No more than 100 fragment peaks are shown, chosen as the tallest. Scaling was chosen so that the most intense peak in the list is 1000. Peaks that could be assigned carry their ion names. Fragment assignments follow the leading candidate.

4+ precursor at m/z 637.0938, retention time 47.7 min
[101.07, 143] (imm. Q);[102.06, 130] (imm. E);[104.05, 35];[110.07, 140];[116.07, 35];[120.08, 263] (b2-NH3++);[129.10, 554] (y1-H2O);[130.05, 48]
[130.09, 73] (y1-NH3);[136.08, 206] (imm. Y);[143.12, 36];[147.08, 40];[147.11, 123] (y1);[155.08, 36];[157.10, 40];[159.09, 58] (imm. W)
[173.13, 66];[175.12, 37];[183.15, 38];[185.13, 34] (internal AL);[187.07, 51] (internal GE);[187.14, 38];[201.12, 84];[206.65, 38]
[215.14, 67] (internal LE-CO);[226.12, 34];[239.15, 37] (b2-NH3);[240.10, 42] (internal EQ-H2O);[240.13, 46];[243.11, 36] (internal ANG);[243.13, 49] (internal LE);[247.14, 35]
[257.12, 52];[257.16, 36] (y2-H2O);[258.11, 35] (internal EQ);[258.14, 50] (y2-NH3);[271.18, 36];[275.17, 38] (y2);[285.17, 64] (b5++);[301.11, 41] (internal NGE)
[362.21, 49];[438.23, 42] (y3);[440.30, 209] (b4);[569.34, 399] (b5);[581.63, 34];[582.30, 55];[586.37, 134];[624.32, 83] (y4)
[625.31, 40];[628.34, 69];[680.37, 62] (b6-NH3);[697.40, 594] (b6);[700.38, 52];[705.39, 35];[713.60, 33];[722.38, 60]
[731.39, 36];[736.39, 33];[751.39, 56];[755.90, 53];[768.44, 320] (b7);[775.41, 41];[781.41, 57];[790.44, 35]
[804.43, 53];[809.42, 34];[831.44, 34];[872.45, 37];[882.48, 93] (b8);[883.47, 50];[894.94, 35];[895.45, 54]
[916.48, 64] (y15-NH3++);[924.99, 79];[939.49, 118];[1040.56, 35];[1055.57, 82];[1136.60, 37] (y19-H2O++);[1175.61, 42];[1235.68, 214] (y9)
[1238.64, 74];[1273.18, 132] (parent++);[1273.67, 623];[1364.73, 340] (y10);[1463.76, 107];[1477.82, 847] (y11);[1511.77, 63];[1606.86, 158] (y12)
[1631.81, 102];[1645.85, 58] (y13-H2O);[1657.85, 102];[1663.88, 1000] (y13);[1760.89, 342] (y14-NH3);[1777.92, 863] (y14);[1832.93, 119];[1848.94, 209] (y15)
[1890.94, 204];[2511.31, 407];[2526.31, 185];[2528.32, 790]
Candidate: VRALEQANGELEVKIRDWYQK, probability 99%
Mods: none; Molecular formula: C113H181N33O34; Precursor mass error: +0.5 ppm; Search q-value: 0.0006; Protein: Keratin, type I cytoskeletal 19 (Krt19, P19001); Position in protein: 101-121; Protein's organism: Mus musculus; Residues the ladder does not order: V1-L4, V13-D17

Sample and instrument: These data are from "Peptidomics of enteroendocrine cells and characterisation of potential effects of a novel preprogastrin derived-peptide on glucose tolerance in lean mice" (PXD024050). The sample material stems from Mus musculus. Digestion protease: trypsin. The mass spectrometer used for acquisition was Q Exactive.